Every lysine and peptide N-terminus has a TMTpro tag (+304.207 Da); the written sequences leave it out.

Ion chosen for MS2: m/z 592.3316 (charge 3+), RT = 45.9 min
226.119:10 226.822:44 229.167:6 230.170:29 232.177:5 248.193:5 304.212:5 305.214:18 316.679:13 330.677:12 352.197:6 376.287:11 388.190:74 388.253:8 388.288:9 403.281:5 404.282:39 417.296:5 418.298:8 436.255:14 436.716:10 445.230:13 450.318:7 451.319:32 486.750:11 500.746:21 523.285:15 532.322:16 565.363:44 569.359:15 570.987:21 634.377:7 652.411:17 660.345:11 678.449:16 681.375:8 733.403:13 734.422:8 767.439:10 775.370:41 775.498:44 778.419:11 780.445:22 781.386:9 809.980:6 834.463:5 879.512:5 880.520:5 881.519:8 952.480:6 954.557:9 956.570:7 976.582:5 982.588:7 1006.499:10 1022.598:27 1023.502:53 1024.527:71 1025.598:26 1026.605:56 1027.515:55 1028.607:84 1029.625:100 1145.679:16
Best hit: MSHDPQPLGGK
Confidence: almost certain, 99%
Mass error: +2.1 ppm
Explained intensity: 27%
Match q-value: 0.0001
Observed mass: 1773.973 Da
What each peak is: 388.190 b4++; 565.363 y3+; 775.498 y5+; 775.370 b4+; 451.319 y1+; 500.746 b6++; 305.214 tag ion; 678.449 y4+; 523.285 b2+; 436.255 b1+; 330.677 b3++; 660.345 b3+; 436.716 b5++; 388.253 y5++

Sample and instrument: Proteolytic enzyme: trypsin. What were the spectra measured on? Orbitrap Fusion Lumos.